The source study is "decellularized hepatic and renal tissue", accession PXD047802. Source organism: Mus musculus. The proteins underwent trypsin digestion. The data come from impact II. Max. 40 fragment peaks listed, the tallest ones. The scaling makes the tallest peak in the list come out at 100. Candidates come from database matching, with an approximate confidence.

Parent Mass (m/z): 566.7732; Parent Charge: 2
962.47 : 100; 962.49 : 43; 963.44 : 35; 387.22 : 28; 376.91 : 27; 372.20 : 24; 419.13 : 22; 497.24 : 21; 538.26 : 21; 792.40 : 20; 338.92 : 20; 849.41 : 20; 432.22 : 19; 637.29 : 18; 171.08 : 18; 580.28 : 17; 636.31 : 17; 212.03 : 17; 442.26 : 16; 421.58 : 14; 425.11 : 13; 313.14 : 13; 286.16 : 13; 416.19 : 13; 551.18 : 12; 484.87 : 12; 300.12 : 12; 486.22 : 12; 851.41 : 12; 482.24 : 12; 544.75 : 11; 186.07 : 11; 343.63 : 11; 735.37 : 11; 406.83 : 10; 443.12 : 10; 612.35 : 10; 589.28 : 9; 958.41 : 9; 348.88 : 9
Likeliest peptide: GP[Oxidation]P[Oxidation]GGVGFP[Oxidation]GSR (0.75)
Measured neutral mass: 1131.532 Da
Marked peaks: 432.22 -> y4+, 636.31 -> y6+, 735.37 -> y7+, 792.40 -> y8+, 849.41 -> y9+, 962.47 -> y10+, 538.26 -> y11++, 171.08 -> b2+, 497.24 -> b6+, 958.41 -> b11+